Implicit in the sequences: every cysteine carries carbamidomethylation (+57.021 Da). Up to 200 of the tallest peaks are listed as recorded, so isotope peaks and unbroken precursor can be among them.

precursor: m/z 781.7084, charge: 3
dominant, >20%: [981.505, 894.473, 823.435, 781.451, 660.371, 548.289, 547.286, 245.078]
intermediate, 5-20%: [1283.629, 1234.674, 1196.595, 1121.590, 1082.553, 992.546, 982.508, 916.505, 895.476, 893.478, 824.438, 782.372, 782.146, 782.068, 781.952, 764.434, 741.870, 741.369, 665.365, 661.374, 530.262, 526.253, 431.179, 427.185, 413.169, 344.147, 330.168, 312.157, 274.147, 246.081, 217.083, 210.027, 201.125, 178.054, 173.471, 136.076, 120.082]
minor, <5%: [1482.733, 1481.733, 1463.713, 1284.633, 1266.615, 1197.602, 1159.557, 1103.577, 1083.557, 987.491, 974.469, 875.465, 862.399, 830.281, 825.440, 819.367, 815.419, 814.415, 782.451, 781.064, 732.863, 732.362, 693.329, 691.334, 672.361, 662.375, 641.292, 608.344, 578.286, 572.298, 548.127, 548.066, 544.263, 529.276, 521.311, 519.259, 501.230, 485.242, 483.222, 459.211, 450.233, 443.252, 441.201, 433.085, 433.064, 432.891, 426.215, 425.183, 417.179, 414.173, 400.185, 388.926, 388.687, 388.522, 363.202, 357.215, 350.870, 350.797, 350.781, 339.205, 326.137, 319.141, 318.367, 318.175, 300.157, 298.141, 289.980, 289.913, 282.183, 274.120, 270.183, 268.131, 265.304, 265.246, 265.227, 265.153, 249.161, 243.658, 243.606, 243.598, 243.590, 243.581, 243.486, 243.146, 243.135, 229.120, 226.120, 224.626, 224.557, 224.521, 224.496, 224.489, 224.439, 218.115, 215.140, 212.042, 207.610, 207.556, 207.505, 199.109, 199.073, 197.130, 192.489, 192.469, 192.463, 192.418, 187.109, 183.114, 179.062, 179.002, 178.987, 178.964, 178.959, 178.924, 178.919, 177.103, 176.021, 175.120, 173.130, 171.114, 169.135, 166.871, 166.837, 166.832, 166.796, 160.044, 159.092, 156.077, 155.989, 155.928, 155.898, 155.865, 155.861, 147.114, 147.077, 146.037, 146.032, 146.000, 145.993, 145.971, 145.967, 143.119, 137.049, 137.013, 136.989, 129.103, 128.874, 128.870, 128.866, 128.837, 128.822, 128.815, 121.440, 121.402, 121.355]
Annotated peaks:
175.12	y1 +R
363.20	y3 +ST
450.23	y4 +S
547.29	y5 +P
274.15	y5++
660.37	y6 +L
823.44	y7 +Y
894.47	y8 +A
981.51	y9 +S
1082.55	y10 +T
1196.60	y11 +N
1283.63	y12 +S
1481.73	y14 +PT
741.37	y14++
245.08	b2 +DE
344.15	b3 +V
431.18	b4 +S
544.26	b5 +L
691.33	b6 +F
862.40	b8 +GN
529.28	y5-H2O
530.26	y5-NH3
1463.71	y14-H2O
732.36	y14-H2O++
732.86	y14-NH3++
326.14	b3-H2O
413.17	b4-H2O
526.25	b5-H2O
217.08	a2
171.11	int PT-CO
173.13	int SL-CO
183.11	int SL-H2O
187.11	int VS
199.11	int PT
201.13	int SL
229.12	int EV
319.14	int FGN
400.19	int NPTS
501.23	int PTSNT
120.08	F immonium
136.08	Y immonium
246.08	b2 M+1
414.17	b4-H2O M+1
548.29	y5 M+1
661.37	y6 M+1
662.38	y6 M+2
741.87	y14++ M+1
824.44	y7 M+1
825.44	y7 M+2
895.48	y8 M+1
982.51	y9 M+1
1083.56	y10 M+1
1197.60	y11 M+1
1284.63	y12 M+1
1482.73	y14 M+1
ID: DEVSLFGNPTSNTSAYLPSSTR
Probability correct: 99%
Elemental formula: C100H155N27O38
Calculated mass: 2342.1026 Da
Mass error: +0.3 ppm
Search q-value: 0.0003
Source protein: S-layer protein (KsCSTR_09970, A0A6G7GLF5)
Protein positions: 397-418
Taxon: Kuenenia stuttgartiensis
Observed mass: 2342.103 Da
Peptide ends: one end was not made by the enzyme

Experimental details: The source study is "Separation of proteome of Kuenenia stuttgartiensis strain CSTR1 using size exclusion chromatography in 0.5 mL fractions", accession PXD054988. The sample derives from Candidatus Kuenenia stuttgartensis. Recorded for this sample: run type: fraction series; strain: CSTR1; material: cell extract; extract: size exclusion fraction F3 (0.5 mL); fraction: F3. The peptides come from proteins digested with trypsin. The instrument was Orbitrap Fusion, and the fragmentation method was HCD.